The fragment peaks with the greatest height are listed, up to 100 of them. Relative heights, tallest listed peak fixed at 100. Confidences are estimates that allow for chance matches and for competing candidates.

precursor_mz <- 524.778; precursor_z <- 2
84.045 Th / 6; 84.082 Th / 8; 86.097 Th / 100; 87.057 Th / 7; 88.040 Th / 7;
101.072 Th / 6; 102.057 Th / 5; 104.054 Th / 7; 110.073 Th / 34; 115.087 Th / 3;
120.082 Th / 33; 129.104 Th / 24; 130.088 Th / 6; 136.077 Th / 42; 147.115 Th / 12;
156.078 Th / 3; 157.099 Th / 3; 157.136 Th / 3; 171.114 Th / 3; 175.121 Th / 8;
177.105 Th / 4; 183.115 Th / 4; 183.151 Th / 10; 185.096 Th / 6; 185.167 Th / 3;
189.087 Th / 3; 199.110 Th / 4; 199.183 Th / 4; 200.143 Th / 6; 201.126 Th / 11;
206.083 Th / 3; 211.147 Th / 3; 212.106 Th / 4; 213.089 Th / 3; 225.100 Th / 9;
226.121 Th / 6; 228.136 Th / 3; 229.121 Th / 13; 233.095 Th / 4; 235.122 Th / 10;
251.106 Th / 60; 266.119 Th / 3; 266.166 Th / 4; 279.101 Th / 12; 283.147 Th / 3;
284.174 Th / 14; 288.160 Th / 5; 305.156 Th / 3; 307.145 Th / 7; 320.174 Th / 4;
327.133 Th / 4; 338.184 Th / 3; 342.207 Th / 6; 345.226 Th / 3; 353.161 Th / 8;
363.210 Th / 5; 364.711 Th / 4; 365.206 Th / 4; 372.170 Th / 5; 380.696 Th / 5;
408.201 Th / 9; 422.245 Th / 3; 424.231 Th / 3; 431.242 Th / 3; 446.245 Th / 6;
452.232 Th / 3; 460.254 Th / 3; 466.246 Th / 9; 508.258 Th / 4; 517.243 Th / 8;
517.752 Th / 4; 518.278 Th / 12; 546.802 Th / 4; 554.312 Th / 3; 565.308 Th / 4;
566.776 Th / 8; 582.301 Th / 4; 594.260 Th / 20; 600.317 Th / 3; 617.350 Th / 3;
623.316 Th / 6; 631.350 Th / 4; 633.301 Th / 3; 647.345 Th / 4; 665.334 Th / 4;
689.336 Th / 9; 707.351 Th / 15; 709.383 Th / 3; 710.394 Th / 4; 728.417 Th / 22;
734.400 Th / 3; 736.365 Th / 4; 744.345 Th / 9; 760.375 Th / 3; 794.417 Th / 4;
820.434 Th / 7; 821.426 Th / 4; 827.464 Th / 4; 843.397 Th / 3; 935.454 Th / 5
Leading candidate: LDILGETC(cam)K - 0.99
Modified residues: carbamidomethylation on C8; Chemical formula: C44H77N11O16S; Theoretical neutral mass: 1047.5270 Da; Intensity explained: 33%; Bond coverage: 7 of 8; Measured neutral mass: 1047.541 Da; Specificity: one end was not made by the enzyme
Ion assignments: y1 +K at 147.115, y2 +C(cam) at 307.145, y3 +T at 408.201, y5 +GE at 594.260, y6 +L at 707.351, y7 +I at 820.434, y8 +D at 935.454, b2 +LD at 229.121, b3 +I at 342.207, y1-H2O at 129.104, y1-NH3 at 130.088, y6-H2O at 689.336, a2 at 201.126, imm. E-H2O at 84.045, imm. K-NH3 at 84.082, imm. L/I at 86.097, imm. D at 88.040, imm. E at 102.057

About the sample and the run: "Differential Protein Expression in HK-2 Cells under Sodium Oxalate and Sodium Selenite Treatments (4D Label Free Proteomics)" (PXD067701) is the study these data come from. Taxonomy: Homo sapiens. Recorded for this sample: strain: HK-2; material: cells. Proteins were proteolysed with trypsin. Fragmentation: HCD; instrument: Q Exactive.